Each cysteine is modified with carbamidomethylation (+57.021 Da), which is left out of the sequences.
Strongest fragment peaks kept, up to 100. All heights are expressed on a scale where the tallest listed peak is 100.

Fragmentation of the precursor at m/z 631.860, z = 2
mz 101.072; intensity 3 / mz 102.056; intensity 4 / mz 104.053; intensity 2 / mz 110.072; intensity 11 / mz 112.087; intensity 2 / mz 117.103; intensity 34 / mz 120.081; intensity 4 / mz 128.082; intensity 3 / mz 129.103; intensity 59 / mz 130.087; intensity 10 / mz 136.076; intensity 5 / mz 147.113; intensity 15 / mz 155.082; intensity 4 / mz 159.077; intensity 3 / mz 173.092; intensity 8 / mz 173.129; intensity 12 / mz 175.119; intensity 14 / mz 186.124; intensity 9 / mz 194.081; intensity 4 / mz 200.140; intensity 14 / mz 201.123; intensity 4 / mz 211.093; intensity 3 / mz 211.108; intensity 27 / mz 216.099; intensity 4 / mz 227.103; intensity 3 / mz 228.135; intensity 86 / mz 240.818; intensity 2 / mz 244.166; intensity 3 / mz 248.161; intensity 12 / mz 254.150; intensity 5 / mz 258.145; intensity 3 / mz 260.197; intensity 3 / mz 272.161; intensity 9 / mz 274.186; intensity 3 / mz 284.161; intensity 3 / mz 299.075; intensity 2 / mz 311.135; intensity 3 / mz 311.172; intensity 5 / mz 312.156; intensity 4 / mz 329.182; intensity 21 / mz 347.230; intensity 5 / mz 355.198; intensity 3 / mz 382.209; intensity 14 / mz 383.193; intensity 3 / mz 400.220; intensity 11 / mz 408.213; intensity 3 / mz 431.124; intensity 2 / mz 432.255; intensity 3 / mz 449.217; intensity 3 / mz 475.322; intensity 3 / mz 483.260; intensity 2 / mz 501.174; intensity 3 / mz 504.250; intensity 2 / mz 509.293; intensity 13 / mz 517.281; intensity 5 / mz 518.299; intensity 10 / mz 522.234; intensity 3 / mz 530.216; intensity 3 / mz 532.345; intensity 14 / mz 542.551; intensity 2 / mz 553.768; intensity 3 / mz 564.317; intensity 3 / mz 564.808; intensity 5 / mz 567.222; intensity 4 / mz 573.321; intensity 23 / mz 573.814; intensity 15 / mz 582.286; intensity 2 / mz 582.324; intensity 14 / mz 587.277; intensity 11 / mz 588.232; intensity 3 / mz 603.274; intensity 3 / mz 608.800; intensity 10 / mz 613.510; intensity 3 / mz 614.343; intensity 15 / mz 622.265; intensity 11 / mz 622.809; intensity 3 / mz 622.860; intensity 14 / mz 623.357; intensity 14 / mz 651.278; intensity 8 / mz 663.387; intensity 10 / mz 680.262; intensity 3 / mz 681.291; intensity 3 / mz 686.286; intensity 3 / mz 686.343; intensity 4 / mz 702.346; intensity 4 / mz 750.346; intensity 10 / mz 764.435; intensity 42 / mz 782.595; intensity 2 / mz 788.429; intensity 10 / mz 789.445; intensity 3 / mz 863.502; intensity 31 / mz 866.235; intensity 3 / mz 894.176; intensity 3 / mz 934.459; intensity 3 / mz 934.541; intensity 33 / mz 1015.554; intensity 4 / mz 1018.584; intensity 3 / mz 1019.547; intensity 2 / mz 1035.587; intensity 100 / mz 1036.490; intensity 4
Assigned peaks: 147.113 -> y1; 248.161 -> y2; 347.230 -> y3; 475.322 -> y4; 532.345 -> y5; 663.387 -> y6; 764.435 -> y7; 863.502 -> y8; 432.255 -> y8^2+; 934.541 -> y9; 1035.587 -> y10; 518.299 -> y10^2+; 582.324 -> y11^2+; 228.135 -> b2; 329.182 -> b3; 400.220 -> b4; 1015.554 -> b10; 129.103 -> y1-H2O; 130.087 -> y1-NH3; 509.293 -> y10-H2O^2+; 573.321 -> y11-H2O^2+; 573.814 -> y11-NH3^2+; 211.108 -> b2-NH3; 311.172 -> b3-H2O; 312.156 -> b3-NH3; 382.209 -> b4-H2O; 383.193 -> b4-NH3; 200.140 -> a2; 622.860 -> p-H2O^2+; 155.082 -> int. TA-H2O; 173.092 -> int. TA; 173.129 -> int. VT-CO; 186.124 -> int. GK; 201.123 -> int. VT; 254.150 -> int. TAV-H2O; 272.161 -> int. TAV; 101.072 -> imm(Q); 104.053 -> imm(M); 623.357 -> p-H2O^2+ isotope
Peptide: VQTAVTMGKVTK
Estimated probability: 90%
Competing matches: VQTAVTMKGVTK (5%)
Chemical formula: C54H99N15O17S | Calculated monoisotopic mass: 1261.7064 Da | Backbone bonds with an ion: 11 of 11 | Neutral mass: 1261.705 Da | Order not fixed by the main ion series: none

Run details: Taxon: Homo sapiens. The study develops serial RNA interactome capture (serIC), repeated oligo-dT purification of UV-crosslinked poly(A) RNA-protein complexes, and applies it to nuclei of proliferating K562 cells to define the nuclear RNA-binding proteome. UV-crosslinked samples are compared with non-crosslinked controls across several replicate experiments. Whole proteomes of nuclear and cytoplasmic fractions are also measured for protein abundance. Conditions of this sample: strain: K562; material: cytoplasmic fraction; extract: total protein; method: nanoLC-MS/MS Q Exactive Plus, data-dependent. The proteins underwent trypsin digestion. Fragmentation | HCD.